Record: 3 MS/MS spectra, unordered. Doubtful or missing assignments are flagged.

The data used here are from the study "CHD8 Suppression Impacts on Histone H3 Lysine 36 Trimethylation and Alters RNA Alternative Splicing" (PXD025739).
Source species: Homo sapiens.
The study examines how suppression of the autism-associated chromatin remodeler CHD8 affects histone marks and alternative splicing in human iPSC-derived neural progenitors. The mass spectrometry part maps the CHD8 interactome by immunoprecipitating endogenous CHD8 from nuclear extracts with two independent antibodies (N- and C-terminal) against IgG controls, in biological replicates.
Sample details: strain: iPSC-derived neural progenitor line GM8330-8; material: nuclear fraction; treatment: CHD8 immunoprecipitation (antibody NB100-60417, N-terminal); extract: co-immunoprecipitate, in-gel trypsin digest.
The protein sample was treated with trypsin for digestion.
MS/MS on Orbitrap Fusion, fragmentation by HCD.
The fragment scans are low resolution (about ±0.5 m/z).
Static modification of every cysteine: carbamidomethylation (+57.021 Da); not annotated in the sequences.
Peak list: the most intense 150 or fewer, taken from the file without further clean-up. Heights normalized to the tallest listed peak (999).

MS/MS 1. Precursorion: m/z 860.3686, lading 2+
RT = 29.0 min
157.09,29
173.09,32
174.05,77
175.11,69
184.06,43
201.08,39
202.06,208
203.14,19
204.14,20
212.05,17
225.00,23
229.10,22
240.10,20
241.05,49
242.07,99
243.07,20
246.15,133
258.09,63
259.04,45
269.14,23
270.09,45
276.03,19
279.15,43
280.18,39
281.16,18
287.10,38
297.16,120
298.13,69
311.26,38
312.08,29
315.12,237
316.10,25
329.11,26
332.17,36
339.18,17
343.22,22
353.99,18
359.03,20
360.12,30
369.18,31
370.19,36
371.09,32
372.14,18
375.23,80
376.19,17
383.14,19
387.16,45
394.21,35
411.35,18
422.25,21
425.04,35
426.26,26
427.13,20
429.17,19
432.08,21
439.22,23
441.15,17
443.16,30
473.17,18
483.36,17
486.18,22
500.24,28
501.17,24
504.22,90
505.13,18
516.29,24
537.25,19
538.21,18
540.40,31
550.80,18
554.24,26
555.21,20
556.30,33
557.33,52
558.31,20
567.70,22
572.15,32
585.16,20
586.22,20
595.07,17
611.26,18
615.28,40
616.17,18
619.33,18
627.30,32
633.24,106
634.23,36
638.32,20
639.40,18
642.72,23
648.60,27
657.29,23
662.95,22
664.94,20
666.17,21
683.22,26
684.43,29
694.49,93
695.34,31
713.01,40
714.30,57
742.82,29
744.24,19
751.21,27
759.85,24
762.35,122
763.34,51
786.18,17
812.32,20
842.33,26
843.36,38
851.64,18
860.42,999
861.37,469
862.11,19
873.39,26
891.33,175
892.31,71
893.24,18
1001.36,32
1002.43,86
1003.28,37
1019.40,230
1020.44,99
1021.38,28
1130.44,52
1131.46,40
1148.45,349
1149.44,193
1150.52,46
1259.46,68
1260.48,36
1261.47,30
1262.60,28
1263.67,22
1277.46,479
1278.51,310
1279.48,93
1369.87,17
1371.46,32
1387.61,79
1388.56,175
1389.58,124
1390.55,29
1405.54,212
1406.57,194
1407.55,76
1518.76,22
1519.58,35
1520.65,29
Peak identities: y1 +R (175.11), y2 +A (246.15), y3 +E (375.23), y4 +E (504.22), y5 +E (633.24), y6 +E (762.35), y7 +E (891.33), y8 +Q (1019.40), y9 +Q[+0.9840] (1148.45), y10 +E (1277.46), y11 +Q (1405.54), b2 +NS (202.06), b3 +L (315.12), b4 +Q (443.16), b5 +E (572.15), y1-H2O (157.09), y2-NH3 (229.10), y4-H2O (486.18), y5-H2O (615.28), y7-H2O (873.39), y8-H2O (1001.36), y8-NH3 (1002.43), y9-H2O (1130.44), y10-H2O (1259.46), y11-H2O (1387.61), y11-NH3 (1388.56), y11-H2O 2+ (694.49), b2-H2O (184.06), b3-H2O (297.16), b5-H2O (554.24), b6-H2O (683.22), b7-NH3 (812.32), a2 (174.05), a3 (287.10), y3 iso1 (376.19), y4 iso1 (505.13), y5 iso1 (634.23), y6 iso1 (763.34), y7 iso1 (892.31), y8-NH3 iso1 (1003.28), y8 iso1 (1020.44), y9 iso1 (1149.44), y10 iso1 (1278.51), y11-NH3 iso1 (1389.58), y11 iso1 (1406.57)
Candidate: NSLQEQ[+0.9840]QEEEEEAR
Match confidence: medium, 75%
Alternative assignments: NSLQEQQ[+0.9840]EEEEEAR - very low, 15%
These differ only in where the modification sits.

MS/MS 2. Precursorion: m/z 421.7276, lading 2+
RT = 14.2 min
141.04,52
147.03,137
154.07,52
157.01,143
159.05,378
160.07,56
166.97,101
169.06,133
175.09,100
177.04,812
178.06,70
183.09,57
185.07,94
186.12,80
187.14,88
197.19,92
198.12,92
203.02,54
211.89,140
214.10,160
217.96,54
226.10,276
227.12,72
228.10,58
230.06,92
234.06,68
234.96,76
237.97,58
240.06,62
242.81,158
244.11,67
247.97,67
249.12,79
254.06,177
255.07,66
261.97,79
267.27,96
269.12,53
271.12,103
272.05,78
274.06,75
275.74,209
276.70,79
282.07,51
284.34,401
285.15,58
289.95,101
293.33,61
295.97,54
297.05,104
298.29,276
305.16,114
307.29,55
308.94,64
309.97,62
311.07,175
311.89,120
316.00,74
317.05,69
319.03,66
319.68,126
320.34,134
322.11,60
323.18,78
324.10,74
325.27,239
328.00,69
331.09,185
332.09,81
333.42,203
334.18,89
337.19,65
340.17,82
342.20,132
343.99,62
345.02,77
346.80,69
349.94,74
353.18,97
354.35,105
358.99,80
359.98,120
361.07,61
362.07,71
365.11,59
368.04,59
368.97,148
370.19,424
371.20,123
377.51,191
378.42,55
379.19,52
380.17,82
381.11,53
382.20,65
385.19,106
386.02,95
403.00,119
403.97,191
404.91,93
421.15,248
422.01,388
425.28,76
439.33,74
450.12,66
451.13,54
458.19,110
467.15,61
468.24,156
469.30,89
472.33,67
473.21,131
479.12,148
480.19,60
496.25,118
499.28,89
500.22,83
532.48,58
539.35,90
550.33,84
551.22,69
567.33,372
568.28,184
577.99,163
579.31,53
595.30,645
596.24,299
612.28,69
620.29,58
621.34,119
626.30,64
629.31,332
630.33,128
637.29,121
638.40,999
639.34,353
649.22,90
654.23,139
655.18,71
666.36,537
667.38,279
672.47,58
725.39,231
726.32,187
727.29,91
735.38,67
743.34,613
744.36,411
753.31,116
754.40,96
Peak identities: y2 +SA (177.04), y5 +PQA (473.21), y6 +R (629.31), y7 +N (743.34), b2 +VN (214.10), b3 +R (370.19), b4 +P (467.15), b5 +Q (595.30), b6 +A (666.36), b7 +S (753.31), y3-H2O (230.06), y6-NH3 (612.28), b3-NH3 (353.18), b7-H2O (735.38), a3 (342.20), y7-H2O or a7 (725.39), b3 iso1 (371.20), b5 iso1 (596.24), y6 iso1 (630.33), b6 iso1 (667.38)
Candidate: VNRPQASA
Match confidence: high, 98%

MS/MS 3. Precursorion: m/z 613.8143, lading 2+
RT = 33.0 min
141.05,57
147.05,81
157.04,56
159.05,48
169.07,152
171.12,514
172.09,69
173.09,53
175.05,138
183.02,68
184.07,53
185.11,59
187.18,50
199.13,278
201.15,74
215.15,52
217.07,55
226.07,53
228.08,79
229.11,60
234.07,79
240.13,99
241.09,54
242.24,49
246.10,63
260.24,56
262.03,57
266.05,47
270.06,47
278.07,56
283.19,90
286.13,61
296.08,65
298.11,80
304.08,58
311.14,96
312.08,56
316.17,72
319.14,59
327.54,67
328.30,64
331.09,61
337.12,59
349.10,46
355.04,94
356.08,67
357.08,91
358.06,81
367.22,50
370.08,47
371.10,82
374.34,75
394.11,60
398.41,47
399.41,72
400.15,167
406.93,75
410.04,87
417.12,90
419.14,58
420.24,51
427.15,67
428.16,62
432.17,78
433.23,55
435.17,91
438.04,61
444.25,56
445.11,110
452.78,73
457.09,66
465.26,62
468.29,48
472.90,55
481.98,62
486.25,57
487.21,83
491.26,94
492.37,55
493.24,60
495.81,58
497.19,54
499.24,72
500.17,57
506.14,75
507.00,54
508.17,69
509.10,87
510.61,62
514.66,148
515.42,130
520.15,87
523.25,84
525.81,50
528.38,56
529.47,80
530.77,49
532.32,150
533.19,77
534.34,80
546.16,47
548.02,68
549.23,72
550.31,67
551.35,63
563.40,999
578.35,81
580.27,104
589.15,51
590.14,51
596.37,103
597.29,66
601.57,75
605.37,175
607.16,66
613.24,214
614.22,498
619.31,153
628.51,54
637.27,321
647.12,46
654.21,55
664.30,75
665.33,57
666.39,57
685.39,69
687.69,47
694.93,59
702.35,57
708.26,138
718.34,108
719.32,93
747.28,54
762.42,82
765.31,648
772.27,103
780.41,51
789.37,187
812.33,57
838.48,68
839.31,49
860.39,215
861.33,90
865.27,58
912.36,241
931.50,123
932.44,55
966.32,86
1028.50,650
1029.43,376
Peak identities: y1 +R (175.05), y2 +Q[+0.9840] (304.08), y3 +M (435.17), y4 +P (532.32), y5 +S (619.31), y6 +V (718.34), y7 +A (789.37), y8 +A (860.39), y9 +A (931.50), y10 +P (1028.50), y11 2+ +P (563.40), b2 +TP (199.13), b3 +P (296.08), b4 +A (367.22), y2-H2O (286.13), y3-H2O (417.12), b6-H2O (491.26), a2 (171.12), y8 iso1 (861.33), y9 iso1 (932.44), y10 iso1 (1029.43)
Candidate: TPPAAAVSPMQ[+0.9840]R
Match confidence: high, 98%